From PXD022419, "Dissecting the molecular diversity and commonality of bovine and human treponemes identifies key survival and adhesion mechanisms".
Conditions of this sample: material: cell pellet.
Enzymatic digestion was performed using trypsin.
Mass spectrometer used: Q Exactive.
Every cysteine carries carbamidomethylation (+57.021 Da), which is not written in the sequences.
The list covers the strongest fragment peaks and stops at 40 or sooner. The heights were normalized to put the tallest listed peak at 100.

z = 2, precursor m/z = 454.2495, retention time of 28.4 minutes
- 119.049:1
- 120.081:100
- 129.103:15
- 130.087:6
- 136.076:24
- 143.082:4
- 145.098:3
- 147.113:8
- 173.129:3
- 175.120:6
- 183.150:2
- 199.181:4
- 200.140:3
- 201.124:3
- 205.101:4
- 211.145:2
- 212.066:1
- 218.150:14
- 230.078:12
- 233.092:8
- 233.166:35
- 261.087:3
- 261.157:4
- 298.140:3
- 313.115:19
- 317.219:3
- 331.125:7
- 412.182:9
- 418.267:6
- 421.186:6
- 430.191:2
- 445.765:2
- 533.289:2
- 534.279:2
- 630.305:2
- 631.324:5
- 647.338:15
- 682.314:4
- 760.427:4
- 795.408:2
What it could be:
  FINDTVAK 0.99
Precursor mass error: +3.7 ppm
Share of listed intensity explained: 73%
Source protein: Diaminopropionate ammonia-lyase (ygeX, A0A0B7GRS5)
Protein positions: 20-27
Residues whose order the peaks leave open: none
Annotation:
- 119.049:1 (?)
- 120.081:100 (imm(F))
- 129.103:15 (y1-H2O)
- 130.087:6 (y1-NH3)
- 136.076:24 (?)
- 143.082:4 (?)
- 145.098:3 (?)
- 147.113:8 (y1)
- 173.129:3 (?)
- 175.120:6 (?)
- 183.150:2 (?)
- 199.181:4 (?)
- 200.140:3 (y2-H2O)
- 201.124:3 (y2-NH3)
- 205.101:4 (?)
- 211.145:2 (?)
- 212.066:1 (?)
- 218.150:14 (y2)
- 230.078:12 (internal ND)
- 233.092:8 (?)
- 233.166:35 (a2)
- 261.087:3 (?)
- 261.157:4 (b2)
- 298.140:3 (?)
- 313.115:19 (internal NDT-H2O)
- 317.219:3 (y3)
- 331.125:7 (internal NDT)
- 412.182:9 (?)
- 418.267:6 (y4)
- 421.186:6 (?)
- 430.191:2 (internal NDTV)
- 445.765:2 (?)
- 533.289:2 (y5)
- 534.279:2 (?)
- 630.305:2 (y6-NH3)
- 631.324:5 (?)
- 647.338:15 (y6)
- 682.314:4 (?)
- 760.427:4 (y7)
- 795.408:2 (?)